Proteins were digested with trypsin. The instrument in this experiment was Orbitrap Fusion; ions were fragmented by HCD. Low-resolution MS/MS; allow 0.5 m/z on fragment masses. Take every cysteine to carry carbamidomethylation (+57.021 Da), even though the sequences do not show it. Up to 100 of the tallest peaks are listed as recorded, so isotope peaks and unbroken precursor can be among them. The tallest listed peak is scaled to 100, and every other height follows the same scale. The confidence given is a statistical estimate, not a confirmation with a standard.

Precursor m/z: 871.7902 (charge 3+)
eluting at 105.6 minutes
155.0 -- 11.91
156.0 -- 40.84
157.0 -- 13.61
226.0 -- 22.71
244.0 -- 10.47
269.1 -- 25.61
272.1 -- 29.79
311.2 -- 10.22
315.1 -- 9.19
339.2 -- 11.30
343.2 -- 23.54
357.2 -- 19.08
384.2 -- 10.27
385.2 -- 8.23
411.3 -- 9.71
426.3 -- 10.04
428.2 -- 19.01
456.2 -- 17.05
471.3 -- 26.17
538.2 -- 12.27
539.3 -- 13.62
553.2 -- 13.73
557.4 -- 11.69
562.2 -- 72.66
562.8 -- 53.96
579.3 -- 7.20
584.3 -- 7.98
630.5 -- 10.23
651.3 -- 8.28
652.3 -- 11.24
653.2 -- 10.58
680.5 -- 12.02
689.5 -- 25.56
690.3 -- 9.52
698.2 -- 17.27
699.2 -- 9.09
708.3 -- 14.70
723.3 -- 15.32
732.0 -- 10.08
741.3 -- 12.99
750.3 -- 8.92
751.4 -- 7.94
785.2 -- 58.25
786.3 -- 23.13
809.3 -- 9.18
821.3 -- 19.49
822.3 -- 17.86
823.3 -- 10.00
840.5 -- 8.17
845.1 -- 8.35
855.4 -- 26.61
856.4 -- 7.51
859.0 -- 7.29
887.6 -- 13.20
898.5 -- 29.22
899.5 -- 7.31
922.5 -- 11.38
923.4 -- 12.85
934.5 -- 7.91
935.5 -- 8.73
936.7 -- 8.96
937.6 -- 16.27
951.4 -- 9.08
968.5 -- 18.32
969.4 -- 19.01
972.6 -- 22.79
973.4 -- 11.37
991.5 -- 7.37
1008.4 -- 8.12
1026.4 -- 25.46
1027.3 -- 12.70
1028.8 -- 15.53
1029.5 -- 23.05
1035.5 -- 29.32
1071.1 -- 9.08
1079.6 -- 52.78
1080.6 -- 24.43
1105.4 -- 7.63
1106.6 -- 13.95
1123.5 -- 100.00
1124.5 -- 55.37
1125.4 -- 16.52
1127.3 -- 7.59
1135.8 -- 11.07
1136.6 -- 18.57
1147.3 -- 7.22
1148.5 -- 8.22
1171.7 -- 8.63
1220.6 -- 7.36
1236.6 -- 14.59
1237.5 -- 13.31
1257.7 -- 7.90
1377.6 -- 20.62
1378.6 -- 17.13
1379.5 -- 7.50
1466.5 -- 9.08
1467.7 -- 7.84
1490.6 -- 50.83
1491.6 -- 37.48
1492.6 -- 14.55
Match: VGDALTLAVGHLDDLPGALSNLSDLH [high, 99%]
Modifications: none; Error: +1.6 ppm; Share of listed intensity explained: 58%; Bonds covered: 20 of 25; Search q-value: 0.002; Termini: one end was not made by the enzyme
Labelled peaks: 156.0 is y1, 269.1 is y2, 384.2 is y3, 471.3 is y4, 584.3 is y5, 698.2 is y6, 785.2 is y7, 898.5 is y8, 969.4 is y9, 1026.4 is y10, 1123.5 is y11, 562.2 is y11^2, 1236.6 is y12, 1466.5 is y14, 887.6 is y17^2, 972.6 is y19^2, 1079.6 is y21^2, 1171.7 is y23^2, 1257.7 is y25^2, 272.1 is b3, 343.2 is b4, 456.2 is b5, 741.3 is b8, 840.5 is b9, 1377.6 is b14, 689.5 is b14^2, 1490.6 is b15, 951.4 is y9-H2O, 1008.4 is y10-H2O, 1105.4 is y11-H2O, 539.3 is b6-H2O, 652.3 is b7-H2O, 723.3 is b8-H2O, 244.0 is a3, 1106.6 is b23-H2O^2 or y11-NH3, 699.2 is y6+i, 786.3 is y7+i, 899.5 is y8+i, 1027.3 is y10+i, 1124.5 is y11+i, 1237.5 is y12+i, 1378.6 is b14+i, 1467.7 is y14+i, 1491.6 is b15+i